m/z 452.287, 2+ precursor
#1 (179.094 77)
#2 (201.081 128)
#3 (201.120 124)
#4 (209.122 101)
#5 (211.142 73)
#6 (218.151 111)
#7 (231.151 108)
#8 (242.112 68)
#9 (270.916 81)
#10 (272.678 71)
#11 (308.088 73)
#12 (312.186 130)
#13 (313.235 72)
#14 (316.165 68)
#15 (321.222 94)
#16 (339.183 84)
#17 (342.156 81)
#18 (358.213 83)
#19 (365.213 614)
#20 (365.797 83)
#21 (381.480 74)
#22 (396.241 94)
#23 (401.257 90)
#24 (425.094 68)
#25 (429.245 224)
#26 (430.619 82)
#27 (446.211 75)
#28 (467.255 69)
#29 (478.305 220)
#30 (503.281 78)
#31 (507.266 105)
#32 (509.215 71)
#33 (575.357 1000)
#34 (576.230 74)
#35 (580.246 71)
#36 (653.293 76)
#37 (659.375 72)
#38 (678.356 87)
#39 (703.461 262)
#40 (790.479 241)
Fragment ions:
218.151 y2
365.213 y3
478.305 y4
575.357 y5
703.461 y6
790.479 y7
201.120 b2
312.186 b3-NH3
358.213 PIF internal
Best match: LSKPIFAK [confident]
Elemental formula: C44H74N10O10
Explained intensity: 51%
Bonds covered: 6 of 7
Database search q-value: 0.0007
Precursor neutral mass: 902.559 Da
Peptide ends: one end was not made by the enzyme

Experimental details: Source species: Rattus norvegicus. Conditions of this sample: strain: Sprague-Dawley; material: liver tissue. Protein cleavage by trypsin. The experiment used impact II as its mass spectrometer.